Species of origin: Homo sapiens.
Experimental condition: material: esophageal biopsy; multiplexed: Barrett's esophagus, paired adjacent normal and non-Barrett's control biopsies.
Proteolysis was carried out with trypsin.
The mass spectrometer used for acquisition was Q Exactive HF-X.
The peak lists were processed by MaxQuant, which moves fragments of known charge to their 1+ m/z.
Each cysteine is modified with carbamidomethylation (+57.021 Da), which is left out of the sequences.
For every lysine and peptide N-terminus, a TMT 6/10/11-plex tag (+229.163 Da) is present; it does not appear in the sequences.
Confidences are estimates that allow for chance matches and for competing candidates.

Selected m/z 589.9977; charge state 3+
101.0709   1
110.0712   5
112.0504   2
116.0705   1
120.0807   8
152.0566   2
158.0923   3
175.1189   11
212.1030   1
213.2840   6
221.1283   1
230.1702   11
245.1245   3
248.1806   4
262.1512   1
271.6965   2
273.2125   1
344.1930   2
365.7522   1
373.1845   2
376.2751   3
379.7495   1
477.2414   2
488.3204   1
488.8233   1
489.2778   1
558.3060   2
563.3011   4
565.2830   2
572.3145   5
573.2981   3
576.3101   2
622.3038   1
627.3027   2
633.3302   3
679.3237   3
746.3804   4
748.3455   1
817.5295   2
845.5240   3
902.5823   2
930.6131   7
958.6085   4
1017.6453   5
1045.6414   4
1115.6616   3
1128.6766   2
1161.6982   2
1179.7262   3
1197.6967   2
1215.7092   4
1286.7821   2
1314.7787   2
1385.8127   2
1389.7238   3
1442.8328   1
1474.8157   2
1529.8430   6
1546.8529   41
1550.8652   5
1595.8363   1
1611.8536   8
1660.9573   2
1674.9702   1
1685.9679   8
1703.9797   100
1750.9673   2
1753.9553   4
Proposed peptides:
1. GNKSISM[+15.9949]SVAGSR: probable
Modifications: oxidation on M7
Matched intensity: 22%
Cleavages seen: 8 of 12
Protein: Keratin, type II cytoskeletal 4 (KRT4, P19013)
Residues: 57-69
Species: Homo sapiens
Neutral mass: 1766.971 Da
Assignments:
230.17 → intact tag
175.12 → y1
930.61 → a5
1017.65 → a6
1215.71 → b8-CH4SO
1045.64 → b6
958.61 → b5
746.38 → y8-CH4SO
845.52 → b4
245.12 → y2-NH3
158.09 → y1-NH3
1314.78 → b9-CH4SO
817.53 → a4
1128.68 → b7-CH4SO
576.31 → y6
1385.81 → b10-CH4SO
373.18 → y4-NH3
379.75 → b3 2+
489.28 → y5
1442.83 → b11-CH4SO
262.15 → y2